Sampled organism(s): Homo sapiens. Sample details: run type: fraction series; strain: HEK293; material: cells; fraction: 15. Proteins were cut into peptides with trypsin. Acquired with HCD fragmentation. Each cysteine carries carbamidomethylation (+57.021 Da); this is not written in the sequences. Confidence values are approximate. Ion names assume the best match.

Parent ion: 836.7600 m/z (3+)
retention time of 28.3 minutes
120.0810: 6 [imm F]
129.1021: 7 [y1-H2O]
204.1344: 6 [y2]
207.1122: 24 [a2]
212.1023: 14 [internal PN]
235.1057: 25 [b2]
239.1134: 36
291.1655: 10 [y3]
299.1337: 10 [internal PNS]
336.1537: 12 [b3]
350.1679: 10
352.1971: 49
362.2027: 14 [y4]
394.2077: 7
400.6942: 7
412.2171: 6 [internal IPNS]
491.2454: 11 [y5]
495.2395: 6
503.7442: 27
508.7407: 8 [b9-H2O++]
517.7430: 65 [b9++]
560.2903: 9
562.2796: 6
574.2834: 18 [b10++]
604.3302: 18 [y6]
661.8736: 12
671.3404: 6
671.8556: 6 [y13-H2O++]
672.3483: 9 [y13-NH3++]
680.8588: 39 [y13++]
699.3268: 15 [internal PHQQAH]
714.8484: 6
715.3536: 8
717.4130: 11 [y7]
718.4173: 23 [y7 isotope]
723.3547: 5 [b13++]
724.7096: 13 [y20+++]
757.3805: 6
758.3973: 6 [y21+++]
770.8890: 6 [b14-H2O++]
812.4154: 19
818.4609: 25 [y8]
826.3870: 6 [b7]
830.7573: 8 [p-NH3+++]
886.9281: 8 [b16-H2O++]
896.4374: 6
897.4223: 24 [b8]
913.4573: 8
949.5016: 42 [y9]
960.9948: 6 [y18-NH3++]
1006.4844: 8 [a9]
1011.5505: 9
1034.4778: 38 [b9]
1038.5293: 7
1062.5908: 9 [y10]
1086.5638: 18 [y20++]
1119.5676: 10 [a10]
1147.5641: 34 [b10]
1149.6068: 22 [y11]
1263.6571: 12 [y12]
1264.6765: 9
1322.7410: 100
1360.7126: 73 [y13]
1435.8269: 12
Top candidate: SFTPHQQAHIPNSIMTILEASGK picked at isotope +1 (90%)
Modifications: none
Elemental formula: C110H175N31O34S
Monoisotopic mass: 2506.2638 Da
Intensity explained: 67%
From protein: Symplekin (SYMPK, Q92797)
Measured neutral mass: 2507.258 Da (M+1 peak)
Stretches of unproven order: S1-F2, P4-Q7, G22-K23